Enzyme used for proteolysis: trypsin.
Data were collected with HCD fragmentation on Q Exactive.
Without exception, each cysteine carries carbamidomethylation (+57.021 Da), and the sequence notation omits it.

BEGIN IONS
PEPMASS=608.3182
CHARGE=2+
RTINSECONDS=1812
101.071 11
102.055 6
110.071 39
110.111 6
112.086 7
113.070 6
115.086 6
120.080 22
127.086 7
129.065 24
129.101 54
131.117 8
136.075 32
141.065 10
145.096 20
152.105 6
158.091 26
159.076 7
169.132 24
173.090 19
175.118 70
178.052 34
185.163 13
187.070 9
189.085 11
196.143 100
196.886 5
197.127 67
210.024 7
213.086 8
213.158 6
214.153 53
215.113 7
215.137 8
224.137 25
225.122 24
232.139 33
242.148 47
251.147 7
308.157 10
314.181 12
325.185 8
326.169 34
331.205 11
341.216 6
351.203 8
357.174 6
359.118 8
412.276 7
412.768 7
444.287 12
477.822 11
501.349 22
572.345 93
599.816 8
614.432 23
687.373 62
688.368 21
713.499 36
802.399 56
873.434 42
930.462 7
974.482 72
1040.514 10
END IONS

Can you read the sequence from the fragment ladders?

Since the precursor at m/z 608.3182 has charge 2+, its neutral mass is 1214.622 Da.

In the y series, reading runs from the C-terminus and begins at water plus a proton (19.018):
y1 175.118: +156.100 = R
y2 232.139: +57.021 = G
y3 331.205: +99.066 = V
y4 444.287: +113.082 = L/I
y 572.345: +128.058 = possibly Q, or A + G (order not shown)
y 687.373: +115.028 = D
y 802.399: +115.026 = D
y 873.434: +71.035 = A
y 974.482: +101.048 = T
Remaining mass between the last y ion and MH+: 241.15 = possibly L/I + Q (order not shown)

Combined: [241.15]TADD[128.058]LVGR. These steps give only the mass of each gap. L is written for L/I.

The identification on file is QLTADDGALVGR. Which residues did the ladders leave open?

241.15 = QL (calculated 241.143)
128.058 = GA (calculated 128.059)
Peptide mass: 1214.626 Da (calculated).

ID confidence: confident, 99%
Marked peaks: y1 = 175.12, y2 = 232.14, y3 = 331.21, y4 = 444.29, y6 = 572.35, y7 = 687.37, y8 = 802.40, y9 = 873.43, y10 = 974.48, b2 = 242.15, y1-NH3 = 158.09, y2-NH3 = 215.11, y3-NH3 = 314.18, b2-H2O = 224.14, b2-NH3 = 225.12, b3-H2O = 325.19, b3-NH3 = 326.17, a1 = 101.07, a2 = 214.15, int GA = 129.07, int TA-CO = 145.10, int AD-CO = 159.08, int TA = 173.09, int LV-CO = 185.16, int AD = 187.07, int LT-H2O = 197.13, int LV = 213.16, int LT = 215.14, int GALV = 341.22, int DGAL = 357.17, int ADDG = 359.12, immonium R-NH3 = 112.09